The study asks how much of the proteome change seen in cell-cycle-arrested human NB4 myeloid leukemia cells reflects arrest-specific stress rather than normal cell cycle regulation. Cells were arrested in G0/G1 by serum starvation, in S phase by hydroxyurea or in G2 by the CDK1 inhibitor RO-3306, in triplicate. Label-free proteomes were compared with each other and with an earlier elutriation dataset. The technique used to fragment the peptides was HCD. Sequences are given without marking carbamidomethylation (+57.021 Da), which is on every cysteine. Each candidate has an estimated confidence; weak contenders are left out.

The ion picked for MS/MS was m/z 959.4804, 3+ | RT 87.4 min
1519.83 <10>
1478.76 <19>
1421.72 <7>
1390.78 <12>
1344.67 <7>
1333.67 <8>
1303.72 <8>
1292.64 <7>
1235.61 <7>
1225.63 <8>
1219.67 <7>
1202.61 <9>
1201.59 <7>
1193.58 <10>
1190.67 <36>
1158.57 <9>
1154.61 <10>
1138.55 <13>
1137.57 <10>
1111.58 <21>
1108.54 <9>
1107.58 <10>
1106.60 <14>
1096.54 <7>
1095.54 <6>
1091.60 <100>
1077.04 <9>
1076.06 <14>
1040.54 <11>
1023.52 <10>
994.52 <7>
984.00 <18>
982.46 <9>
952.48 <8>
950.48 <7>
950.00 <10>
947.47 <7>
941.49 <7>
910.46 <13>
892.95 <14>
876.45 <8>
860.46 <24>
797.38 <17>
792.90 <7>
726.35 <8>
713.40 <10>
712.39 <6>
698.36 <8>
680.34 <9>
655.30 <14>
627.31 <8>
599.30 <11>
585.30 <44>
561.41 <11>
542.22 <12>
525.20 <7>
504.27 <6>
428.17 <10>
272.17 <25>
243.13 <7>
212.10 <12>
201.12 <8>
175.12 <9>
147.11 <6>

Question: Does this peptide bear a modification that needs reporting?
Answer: No, none.

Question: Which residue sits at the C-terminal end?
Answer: R (arginine).

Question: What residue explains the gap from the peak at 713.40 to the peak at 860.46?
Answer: The difference is 147.06, which corresponds to phenylalanine (F), residue mass 147.07.

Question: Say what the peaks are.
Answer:
175.12: y1 +R
272.17: y2 +P
585.30: y5 +PSE
713.40: y6 +K
860.46: y7 +F
1106.60: y9 +FV
1219.67: y10 +L
1478.76: y13 +GSD
876.45: y16++ +SSV
984.00: y18++ +SQ
1040.54: y19++ +I
1076.06: y20++ +A
1111.58: y21++ +A
212.10: b2 +PN
428.17: b4 +SE
542.22: b5 +N
655.30: b6 +I
726.35: b7 +A
797.38: b8 +A
910.46: b9 +I
525.20: b5-NH3
1137.57: b22-H2O++
627.31: a6
201.12: int IS

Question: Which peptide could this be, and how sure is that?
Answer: PNSENIAAISQSSVGSDLFVFKPSEPR, probability 0.90

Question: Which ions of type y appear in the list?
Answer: y1, y2, y5, y6, y7, y9, y10, y13, y16, y18, y19, y20 and y21.